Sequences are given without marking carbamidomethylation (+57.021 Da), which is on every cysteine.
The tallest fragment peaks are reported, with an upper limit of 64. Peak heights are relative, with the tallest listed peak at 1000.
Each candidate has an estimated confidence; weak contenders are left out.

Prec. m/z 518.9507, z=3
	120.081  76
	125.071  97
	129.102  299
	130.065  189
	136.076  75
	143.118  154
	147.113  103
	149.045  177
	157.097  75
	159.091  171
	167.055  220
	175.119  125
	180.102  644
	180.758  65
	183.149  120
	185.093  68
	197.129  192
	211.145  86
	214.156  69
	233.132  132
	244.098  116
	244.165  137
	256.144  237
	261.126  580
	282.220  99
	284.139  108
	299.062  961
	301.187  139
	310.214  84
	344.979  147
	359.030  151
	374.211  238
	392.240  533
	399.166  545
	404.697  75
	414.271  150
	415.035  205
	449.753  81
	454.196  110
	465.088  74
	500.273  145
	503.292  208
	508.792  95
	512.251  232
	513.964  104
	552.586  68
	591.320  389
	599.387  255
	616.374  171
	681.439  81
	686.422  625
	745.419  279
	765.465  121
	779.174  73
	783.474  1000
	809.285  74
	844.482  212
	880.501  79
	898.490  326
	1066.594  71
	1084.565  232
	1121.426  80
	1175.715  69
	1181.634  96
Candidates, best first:
  IM[Oxidation]LPWDPSGKIGPK (99%)
Precursor mass error: +1.7 ppm; Cleavages seen: 10 of 13; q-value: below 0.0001; From protein: Small ribosomal subunit protein uS3 (Rps3, P62908); Protein positions: 188-201; Organism: Mus musculus; Precursor neutral mass: 1553.830 Da
Fragment annotation:
| m/z | ion |
|---|---|
| 783.474 | y8+ |
| 686.422 | y7+ |
| 261.126 | b2+ |
| 399.166 | internal-PWD |
| 392.240 | y8++ |
| 591.320 | y11++ |
| 898.490 | y9+ |
| 129.102 | y1-H2O+ |
| 599.387 | y6+ |
| 374.211 | b3+ |
| 256.144 | internal-PW-CO |
| 512.251 | internal-LPWD |
| 197.129 | b2-CH4SO+ |
| 159.091 | immonium W |
| 414.271 | y4+ |
| 301.187 | y3+ |
| 244.165 | y2+ |
| 233.132 | a2+ |
| 765.465 | y8-H2O+ |
| 183.149 | internal-LP-CO |
| 284.139 | internal-PW |
| 147.113 | y1+ |
| 1181.634 | y11+ |
| 211.145 | internal-LP |
| 310.214 | b3-CH4SO+ |
| 449.753 | y9++ |
| 157.097 | internal-PS-CO |
| 185.093 | internal-PS |

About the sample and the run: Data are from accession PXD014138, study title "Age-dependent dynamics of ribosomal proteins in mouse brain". Origin (species): Mus musculus. The study examines how ribosomal protein composition changes with age in mouse brain tissues (cerebellum, hippocampus, cortex) compared with liver. Monosomes and polysomes were isolated at juvenile, young adult and mature adult ages and their proteins quantified by LC-MS/MS. Only one run is present, which appears to be a spectral library acquisition. Sample conditions: strain: CD-1 IGS. Cleaved with trypsin. Spectrometer: Orbitrap Fusion.